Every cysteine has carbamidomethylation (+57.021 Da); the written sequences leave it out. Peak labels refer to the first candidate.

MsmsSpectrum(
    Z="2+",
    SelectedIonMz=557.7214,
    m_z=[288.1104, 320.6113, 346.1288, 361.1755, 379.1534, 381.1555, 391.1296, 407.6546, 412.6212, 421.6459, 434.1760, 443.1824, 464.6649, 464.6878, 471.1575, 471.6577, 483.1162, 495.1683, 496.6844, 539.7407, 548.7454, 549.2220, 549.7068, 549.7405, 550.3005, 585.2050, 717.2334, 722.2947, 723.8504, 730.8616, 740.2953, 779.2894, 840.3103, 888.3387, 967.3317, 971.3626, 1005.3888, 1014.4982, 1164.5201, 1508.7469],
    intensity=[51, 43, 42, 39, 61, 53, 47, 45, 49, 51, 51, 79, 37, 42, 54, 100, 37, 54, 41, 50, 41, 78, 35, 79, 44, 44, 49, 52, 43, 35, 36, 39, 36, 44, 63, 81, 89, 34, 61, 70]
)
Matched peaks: 549.2220 y5+ | 346.1288 y3-NH3+
Top candidate: ECYLEGDQT [0.50]

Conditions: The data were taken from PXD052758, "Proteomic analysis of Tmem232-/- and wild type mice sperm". The sample was taken from Mus musculus. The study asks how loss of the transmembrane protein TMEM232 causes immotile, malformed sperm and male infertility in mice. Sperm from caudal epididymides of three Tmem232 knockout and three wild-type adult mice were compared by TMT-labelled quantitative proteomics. Sample details: material: sperm from caudal epididymis; time: 8 weeks old; multiplexed genotypes: Tmem232 knockout and wild type. Protease for the digest: trypsin. The data come from timsTOF Pro. Where isotope peaks gave a fragment's charge, it was converted to its singly charged m/z.